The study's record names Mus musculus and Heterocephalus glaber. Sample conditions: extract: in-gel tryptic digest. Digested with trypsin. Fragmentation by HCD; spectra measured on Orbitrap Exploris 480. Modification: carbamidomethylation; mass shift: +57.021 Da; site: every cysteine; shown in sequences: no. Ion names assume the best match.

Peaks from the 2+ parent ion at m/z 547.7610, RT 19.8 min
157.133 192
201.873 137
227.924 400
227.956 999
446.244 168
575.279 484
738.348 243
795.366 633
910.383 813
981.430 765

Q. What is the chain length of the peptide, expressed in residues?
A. Residues: 10.

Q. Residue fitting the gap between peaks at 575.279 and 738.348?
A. A gap of 163.069 fits tyrosine (Y), residue mass 163.063.

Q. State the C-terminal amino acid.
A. Arginine [R].

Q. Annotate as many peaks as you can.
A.
a(2) 157.133
y(4) 446.244
y(5) 575.279
y(6) 738.348
y(7) 795.366
y(8) 910.383
y(9) 981.430

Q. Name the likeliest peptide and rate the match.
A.
1. IADGYEQ[Deamidated]AAR	0.95

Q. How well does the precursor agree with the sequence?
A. The error is +3.1 ppm relative to the theoretical m/z of 547.7593.

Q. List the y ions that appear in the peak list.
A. y4, y5, y6, y7, y8 and y9.